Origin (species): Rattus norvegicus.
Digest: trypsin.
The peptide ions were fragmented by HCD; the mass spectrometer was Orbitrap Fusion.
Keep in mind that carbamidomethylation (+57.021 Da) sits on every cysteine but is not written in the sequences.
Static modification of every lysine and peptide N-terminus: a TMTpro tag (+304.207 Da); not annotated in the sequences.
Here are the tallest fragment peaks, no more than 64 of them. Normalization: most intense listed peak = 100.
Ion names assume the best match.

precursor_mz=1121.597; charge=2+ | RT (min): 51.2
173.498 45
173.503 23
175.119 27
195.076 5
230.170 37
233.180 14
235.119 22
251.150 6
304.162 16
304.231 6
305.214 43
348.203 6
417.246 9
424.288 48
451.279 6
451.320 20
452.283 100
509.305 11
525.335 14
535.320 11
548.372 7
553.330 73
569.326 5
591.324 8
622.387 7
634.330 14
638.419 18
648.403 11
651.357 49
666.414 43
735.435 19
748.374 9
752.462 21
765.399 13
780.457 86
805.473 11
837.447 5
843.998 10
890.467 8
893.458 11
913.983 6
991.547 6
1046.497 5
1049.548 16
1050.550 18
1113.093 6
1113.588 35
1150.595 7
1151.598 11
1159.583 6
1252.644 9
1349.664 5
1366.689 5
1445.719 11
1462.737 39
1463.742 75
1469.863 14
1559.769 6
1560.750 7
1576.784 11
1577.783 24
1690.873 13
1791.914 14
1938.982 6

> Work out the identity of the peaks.
y1+ +R (175.119) | y2+ +E (304.162) | y3+ +I (417.246) | y5+ +PH (651.357) | y6+ +N (765.399) | y7+ +Q (893.458) | y9+ +GV (1049.548) | y10+ +T (1150.595) | y13+ +PNT (1462.737) | y14+ +N (1576.784) | b1+ +F (452.283) | b2+ +T (553.330) | b3+ +L (666.414) | b4+ +N (780.457) | b6+ +PN (991.547) | y5-NH3+ (634.330) | y6-NH3+ (748.374) | y13-NH3+ (1445.719) | y14-NH3+ (1559.769) | b2-H2O+ (535.320) | b3-H2O+ (648.403) | a1+ (424.288) | a2+ (525.335) | a3+ (638.419) | a4+ (752.462) | precursor-NH3++ (1113.093) | internal-PH (235.119) | internal-HI (251.150) | internal-PHI (348.203) | cleaved tag (305.214) | y9+ iso1 (1050.550)

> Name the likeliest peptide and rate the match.
FTLNPNTTGVQNPHIER, very high

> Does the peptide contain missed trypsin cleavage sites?
No missed sites.

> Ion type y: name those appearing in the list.
y1, y2, y3, y5, y6, y7, y9, y10, y13 and y14.

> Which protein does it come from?
mitogen-activated protein kinase kinase (Map2k4, A0A8I5ZS39), residues 57 to 73.

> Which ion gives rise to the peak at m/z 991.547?
The signal at m/z 991.547 corresponds to b6+, namely the first 6 residues (FTLNPN), charge 1+.